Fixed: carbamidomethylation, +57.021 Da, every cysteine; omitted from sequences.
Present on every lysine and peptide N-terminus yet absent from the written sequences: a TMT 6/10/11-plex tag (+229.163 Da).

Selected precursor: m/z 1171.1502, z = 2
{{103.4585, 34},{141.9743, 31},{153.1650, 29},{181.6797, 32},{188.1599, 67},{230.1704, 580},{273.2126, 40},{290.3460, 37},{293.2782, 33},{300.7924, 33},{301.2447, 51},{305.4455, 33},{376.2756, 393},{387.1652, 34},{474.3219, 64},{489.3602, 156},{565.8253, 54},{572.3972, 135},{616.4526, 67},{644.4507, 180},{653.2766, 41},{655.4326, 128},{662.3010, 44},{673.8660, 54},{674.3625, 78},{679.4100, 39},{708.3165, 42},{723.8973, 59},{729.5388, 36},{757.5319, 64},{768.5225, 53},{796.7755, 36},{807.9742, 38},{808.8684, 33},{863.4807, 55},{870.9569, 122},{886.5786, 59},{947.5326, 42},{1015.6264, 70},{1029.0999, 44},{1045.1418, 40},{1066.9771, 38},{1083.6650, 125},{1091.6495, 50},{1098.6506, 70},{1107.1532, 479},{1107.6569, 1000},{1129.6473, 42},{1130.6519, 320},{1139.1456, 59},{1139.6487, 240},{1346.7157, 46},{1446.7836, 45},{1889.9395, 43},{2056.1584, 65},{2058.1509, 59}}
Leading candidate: GKIEEDSEVLM(ox)M(ox)IK (99%)
Mods: oxidation on M11 and oxidation on M12 | Chemical formula: C93[13C]12H180N19[15N]3O32S2 | Calculated monoisotopic mass: 2340.2889 Da | Bonds covered: 8 of 13 | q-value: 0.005 | Protein match: Protein CutA (Cuta, Q9CQ89) | Protein positions: 109-122 | Organism: Mus musculus | Neutral mass: 2340.286 Da | Order not shown by the fragments: G1-K2, S7-E8, V9-M12
Peak labels:
tag ion 230.1704
y(1) 376.2756
b(6) 1130.6519
b(2) 644.4507
y(2) 489.3602
y(3)-CH4SO 572.3972
b(8)++ iso1 674.3625
b(5) 1015.6264
a(2) 616.4526
b(3) 757.5319
b(4) 886.5786
b(8)++ 673.8660
b(8) 1346.7157
a(3) 729.5388

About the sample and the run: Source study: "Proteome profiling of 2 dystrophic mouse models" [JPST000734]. The sample originates from Mus musculus. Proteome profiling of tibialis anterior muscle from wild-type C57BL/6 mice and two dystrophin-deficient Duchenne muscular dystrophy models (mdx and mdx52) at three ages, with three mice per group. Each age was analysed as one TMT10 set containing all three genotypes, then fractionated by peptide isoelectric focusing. Sample conditions: strain: C57BL/6 background; material: tibialis anterior muscle; health: mixed: healthy and Duchenne muscular dystrophy models; time: 16 weeks of age; multiplexed genotypes: wild type, mdx, mdx52 (3 mice each); fraction: IEF fraction 49. Digested with trypsin. Data were collected with HCD fragmentation on Q Exactive.